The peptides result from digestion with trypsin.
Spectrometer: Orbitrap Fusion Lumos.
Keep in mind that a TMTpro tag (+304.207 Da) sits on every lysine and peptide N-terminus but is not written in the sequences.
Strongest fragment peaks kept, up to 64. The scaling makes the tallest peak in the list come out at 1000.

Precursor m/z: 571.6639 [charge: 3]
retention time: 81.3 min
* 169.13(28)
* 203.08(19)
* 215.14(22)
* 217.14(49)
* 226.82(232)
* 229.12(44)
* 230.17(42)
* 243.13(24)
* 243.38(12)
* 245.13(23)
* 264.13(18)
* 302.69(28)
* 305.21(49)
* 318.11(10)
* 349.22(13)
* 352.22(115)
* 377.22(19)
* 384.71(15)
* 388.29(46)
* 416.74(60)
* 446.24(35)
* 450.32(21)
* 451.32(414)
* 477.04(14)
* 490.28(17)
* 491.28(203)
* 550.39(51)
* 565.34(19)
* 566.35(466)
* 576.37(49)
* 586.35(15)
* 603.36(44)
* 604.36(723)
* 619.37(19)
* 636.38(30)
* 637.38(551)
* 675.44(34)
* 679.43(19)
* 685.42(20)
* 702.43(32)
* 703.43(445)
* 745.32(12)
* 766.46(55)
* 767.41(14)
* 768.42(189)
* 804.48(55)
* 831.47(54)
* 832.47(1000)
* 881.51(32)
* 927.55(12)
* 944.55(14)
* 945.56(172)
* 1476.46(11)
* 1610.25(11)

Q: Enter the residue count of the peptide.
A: Peptide length = 10 residues.

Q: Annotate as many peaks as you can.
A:
  451.32 y1
  566.35 y2
  637.38 y3
  768.42 y4
  384.71 y4++
  881.51 y5
  491.28 b2
  604.36 b3
  703.43 b4
  832.47 b5
  945.56 b6
  619.37 y3-H2O
  586.35 b3-H2O
  685.42 b4-H2O
  927.55 b6-H2O
  576.37 a3
  675.44 a4
  804.48 a5
  203.08 internal MA
  215.14 internal EL-CO
  217.14 internal LM-CO
  229.12 internal VE
  243.13 internal EL
  245.13 internal LM
  318.11 internal MAD
  305.21 cleaved tag

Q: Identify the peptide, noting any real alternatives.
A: GELVELMADK [99%]

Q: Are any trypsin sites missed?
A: Zero.

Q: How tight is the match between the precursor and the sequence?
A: The deviation from the calculated m/z of 571.6631 is +1.4 ppm.

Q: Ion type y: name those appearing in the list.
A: y1, y2, y3, y4 and y5.

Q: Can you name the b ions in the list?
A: b2, b3, b4, b5 and b6.